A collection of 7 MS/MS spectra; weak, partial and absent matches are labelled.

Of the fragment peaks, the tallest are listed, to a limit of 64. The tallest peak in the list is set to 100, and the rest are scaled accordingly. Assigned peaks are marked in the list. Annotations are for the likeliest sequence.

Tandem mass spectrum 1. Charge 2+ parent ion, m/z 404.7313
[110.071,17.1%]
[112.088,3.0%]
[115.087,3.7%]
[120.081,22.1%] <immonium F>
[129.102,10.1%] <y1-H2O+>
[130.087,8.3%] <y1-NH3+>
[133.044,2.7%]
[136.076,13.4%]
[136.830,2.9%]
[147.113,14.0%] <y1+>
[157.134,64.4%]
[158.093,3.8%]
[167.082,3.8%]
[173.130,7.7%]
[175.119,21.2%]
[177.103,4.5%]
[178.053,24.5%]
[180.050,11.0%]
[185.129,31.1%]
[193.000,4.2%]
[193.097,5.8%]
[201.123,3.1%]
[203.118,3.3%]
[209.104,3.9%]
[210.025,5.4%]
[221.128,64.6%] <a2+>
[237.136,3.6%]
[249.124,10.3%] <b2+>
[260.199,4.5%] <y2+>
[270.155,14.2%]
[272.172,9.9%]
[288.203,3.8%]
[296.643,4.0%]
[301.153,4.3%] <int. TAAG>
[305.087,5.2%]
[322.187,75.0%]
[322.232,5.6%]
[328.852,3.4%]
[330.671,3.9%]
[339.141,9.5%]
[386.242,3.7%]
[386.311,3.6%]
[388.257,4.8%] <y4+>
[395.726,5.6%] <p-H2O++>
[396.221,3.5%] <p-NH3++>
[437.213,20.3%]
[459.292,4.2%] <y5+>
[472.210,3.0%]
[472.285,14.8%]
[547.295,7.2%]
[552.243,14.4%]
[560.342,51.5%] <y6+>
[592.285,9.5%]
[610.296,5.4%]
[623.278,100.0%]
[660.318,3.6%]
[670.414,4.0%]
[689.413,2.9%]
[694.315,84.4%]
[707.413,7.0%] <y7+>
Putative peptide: TFTAAGIK, 99%
Formula: C37H61N9O11; Bonds covered: 6 of 7; Neutral mass: 807.448 Da; Order not shown by the fragments: A5-G6

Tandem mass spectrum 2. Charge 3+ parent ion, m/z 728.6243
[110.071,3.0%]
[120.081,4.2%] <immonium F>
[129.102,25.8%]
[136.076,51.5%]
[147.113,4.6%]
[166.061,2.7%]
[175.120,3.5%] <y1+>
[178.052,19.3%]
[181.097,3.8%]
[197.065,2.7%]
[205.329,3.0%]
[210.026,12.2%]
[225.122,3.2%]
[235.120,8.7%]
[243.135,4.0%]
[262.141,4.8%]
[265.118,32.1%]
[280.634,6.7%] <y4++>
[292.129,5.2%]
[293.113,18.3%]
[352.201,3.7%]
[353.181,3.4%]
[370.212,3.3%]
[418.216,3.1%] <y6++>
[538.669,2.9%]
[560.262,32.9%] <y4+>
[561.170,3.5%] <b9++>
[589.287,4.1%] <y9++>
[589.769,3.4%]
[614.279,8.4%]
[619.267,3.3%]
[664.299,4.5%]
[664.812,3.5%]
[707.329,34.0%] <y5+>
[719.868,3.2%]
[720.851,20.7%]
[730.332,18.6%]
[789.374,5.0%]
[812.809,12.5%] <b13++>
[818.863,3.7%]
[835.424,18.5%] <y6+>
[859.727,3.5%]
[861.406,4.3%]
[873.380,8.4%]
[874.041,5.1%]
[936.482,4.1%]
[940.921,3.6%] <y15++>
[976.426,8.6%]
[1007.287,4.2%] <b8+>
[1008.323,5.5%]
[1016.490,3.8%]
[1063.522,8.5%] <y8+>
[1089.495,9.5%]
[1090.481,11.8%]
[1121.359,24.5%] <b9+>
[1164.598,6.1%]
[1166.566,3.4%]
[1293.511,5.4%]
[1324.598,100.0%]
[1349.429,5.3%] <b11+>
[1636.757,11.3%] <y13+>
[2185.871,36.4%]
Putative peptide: C(pyrocam)C(cam)EDGMRDNPMKFPC(cam)QR, 90%
Bonds covered: 8 of 16; Neutral mass: 2182.851 Da; Order not shown by the fragments: C1-C2, E3-D4, G5-D8, P10-M11, P14-Q16

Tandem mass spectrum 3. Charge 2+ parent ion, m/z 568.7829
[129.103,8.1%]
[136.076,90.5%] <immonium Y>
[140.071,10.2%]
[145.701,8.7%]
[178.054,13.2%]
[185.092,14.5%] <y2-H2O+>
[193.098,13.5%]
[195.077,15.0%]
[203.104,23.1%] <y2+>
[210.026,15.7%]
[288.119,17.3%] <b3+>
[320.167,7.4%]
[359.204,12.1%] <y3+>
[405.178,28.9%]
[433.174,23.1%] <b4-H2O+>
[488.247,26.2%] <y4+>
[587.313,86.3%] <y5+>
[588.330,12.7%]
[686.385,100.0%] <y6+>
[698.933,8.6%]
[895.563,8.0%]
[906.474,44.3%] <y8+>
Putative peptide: ETGYVVERPS, 99%
Formula: C49H77N13O18; Bonds covered: 7 of 9; Neutral mass: 1135.551 Da; Order not shown by the fragments: E1-T2, P9-S10

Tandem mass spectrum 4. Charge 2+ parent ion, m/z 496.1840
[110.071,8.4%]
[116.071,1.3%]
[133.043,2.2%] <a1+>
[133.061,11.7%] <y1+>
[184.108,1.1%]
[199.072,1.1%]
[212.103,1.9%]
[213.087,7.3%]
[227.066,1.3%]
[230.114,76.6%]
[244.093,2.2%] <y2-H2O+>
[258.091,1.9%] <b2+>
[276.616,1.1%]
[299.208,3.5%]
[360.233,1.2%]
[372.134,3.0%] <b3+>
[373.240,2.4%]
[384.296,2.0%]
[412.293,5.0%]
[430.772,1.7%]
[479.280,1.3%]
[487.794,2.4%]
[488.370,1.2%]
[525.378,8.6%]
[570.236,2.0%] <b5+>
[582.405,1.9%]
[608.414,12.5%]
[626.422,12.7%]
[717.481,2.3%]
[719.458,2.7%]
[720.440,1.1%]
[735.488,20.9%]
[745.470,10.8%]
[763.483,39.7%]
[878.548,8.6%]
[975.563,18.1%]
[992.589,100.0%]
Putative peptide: C(cam)PNPTC(cam)EN, 55%; else something else, 45%
Neutral mass: 990.353 Da

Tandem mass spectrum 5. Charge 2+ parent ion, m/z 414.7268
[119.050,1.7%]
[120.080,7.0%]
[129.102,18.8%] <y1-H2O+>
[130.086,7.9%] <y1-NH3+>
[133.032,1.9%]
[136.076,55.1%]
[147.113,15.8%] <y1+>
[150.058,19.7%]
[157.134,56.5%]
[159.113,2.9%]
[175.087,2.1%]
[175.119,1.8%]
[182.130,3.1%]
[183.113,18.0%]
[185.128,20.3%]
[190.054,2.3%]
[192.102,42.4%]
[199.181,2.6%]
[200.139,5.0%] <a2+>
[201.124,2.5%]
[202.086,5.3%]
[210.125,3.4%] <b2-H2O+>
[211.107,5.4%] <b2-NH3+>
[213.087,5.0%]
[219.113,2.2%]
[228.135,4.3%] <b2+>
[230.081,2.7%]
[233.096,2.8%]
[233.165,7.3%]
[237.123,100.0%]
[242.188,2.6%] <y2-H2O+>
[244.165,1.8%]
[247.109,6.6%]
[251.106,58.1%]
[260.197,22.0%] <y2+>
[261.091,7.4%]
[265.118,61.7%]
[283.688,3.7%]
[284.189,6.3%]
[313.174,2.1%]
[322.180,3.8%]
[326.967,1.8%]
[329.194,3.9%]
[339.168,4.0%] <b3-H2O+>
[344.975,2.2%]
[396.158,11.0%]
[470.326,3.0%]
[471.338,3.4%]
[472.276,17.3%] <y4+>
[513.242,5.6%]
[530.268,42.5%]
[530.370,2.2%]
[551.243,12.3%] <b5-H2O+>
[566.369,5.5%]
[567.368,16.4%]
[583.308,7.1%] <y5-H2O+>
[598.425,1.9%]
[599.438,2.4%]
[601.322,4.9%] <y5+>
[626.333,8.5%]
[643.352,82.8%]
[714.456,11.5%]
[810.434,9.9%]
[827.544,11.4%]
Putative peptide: QVEPDIK, 60%; else something else, 40%
Neutral mass: 827.439 Da

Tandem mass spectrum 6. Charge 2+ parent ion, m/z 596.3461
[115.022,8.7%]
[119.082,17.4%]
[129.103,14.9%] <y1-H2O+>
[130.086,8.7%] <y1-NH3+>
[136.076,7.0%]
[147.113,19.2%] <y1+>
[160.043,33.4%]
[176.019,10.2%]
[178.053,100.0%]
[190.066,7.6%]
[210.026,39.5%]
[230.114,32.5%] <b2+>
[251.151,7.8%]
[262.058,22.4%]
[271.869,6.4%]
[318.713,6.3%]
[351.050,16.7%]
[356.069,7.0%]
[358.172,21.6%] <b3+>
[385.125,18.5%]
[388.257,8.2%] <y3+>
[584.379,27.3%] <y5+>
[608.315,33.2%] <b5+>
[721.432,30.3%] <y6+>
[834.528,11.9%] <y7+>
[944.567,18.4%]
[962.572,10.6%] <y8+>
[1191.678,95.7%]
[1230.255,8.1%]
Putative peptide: TQQLHPVLQK, 99%
Formula: C53H90N16O15; Bonds covered: 6 of 9; Neutral mass: 1190.678 Da; Order not shown by the fragments: T1-Q2, P6-V7, L8-Q9

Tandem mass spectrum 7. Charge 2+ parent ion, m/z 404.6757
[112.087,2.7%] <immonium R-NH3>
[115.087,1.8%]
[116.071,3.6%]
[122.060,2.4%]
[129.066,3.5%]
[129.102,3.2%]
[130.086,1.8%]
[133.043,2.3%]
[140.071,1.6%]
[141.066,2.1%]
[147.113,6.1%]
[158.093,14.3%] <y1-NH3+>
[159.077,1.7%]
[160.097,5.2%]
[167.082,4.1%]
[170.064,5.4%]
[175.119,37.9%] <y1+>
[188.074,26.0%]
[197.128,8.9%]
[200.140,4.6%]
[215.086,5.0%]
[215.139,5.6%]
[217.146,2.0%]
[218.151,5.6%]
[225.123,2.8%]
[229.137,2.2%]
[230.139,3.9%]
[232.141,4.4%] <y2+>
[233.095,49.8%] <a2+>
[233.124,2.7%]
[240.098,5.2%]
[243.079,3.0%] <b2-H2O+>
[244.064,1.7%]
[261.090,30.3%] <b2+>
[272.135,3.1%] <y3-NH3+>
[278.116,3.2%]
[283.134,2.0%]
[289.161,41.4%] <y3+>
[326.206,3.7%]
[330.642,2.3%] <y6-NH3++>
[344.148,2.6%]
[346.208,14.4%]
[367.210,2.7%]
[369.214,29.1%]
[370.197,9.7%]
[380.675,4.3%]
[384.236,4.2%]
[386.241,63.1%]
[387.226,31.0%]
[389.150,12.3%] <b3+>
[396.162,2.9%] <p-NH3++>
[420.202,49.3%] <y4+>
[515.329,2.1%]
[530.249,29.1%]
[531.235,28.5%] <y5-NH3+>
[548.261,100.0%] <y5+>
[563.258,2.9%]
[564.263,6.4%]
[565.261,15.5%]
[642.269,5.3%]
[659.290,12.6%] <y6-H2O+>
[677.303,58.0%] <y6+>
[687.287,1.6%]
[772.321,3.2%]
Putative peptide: MEQMGGR, 99%
Formula: C30H53N11O11S2; Bonds covered: 6 of 6; Neutral mass: 807.337 Da; Order not shown by the fragments: none

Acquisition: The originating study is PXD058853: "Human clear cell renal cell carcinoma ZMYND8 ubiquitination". Sample species: Homo sapiens. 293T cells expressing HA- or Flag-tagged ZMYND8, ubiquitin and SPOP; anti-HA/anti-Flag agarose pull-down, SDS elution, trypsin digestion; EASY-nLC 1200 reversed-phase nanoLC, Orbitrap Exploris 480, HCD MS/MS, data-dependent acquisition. Enzyme used for proteolysis: trypsin. Fragment peaks have been charge-reduced to 1+ wherever their charge could be determined.